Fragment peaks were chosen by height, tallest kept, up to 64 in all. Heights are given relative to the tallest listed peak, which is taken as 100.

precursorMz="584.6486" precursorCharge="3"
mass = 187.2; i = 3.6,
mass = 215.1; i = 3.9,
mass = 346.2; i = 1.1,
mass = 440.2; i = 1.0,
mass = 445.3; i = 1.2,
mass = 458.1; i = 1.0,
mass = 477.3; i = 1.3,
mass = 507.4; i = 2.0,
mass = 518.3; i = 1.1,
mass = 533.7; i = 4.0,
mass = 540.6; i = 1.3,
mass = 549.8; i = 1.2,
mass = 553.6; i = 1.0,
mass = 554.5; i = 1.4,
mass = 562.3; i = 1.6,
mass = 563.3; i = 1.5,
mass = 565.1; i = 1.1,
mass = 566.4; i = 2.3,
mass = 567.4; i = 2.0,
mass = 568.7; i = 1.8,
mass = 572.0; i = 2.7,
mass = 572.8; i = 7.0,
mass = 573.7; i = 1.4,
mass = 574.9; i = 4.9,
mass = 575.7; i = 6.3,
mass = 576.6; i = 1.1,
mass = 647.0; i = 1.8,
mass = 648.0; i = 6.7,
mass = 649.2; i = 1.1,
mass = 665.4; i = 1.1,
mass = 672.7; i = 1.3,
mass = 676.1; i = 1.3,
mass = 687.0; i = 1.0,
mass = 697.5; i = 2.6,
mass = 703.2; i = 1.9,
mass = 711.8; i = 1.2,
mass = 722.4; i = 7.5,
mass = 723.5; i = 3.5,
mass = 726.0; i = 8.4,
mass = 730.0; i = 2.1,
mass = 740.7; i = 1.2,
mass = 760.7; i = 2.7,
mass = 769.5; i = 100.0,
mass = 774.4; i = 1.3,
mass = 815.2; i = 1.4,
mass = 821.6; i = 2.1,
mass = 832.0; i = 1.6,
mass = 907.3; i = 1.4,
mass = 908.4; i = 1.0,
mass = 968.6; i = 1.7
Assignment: DVSGVDLLINNHQSLK (confidence 99%)
Modifications: none
Mass error: +1.5 ppm
Backbone bonds with an ion: 5 of 15
Observed mass: 1750.924 Da
Residues whose order the peaks leave open: D1-V2, S3-G4, V5-D6, L8-N10, N11-K16
Fragment annotation: y14²⁺ at 769.5 | y6 at 726.0 | b6 at 572.8 | y9²⁺ at 533.7 | y12²⁺ at 697.5 | b6 isotope at 573.7

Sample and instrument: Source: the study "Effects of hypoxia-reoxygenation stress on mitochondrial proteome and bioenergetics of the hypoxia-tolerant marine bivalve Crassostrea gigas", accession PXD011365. organism=Magallana gigas. Experimental condition: material: gill mitochondria. Digestion protease: trypsin. For these spectra the fragmentation method was CID. The fragment scans are low resolution (about ±0.5 m/z).